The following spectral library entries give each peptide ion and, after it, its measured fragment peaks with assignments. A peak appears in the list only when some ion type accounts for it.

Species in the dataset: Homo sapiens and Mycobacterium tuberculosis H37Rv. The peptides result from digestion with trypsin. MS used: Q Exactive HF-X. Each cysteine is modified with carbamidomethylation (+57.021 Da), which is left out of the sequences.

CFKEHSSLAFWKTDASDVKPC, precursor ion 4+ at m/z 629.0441
102.055 7 [E immonium]
110.071 61 [H immonium]
120.081 52 [F immonium]
133.043 12 [a1]
159.091 44 [W immonium]
173.128 15 [internal SL-CO]
179.048 17 [y1]
201.123 9 [internal SL]
217.082 7 [internal TD]
240.134 6 [internal KE-H2O]
258.145 8 [internal KE]
276.101 100 [y2]
280.111 30 [a2]
308.106 6 [b2]
315.182 9 [internal WK]
351.654 9 [b5++]
389.130 6 [internal DASD]
395.170 9 [b6++]
404.195 15 [y3]
429.680 15 [b7-H2O++]
438.687 9 [b7++]
486.222 9 [b8-H2O++]
503.264 14 [y4]
530.747 12 [b9++]
560.768 7 [y10++]
618.289 8 [y5]
702.302 6 [b5]
705.323 11 [y6]
759.332 7 [y7-NH3]
776.359 9 [y7]
891.386 10 [y8]
992.432 15 [y9]
1120.536 6 [y10]
1207.558 7 [b10]
Confidence: 99%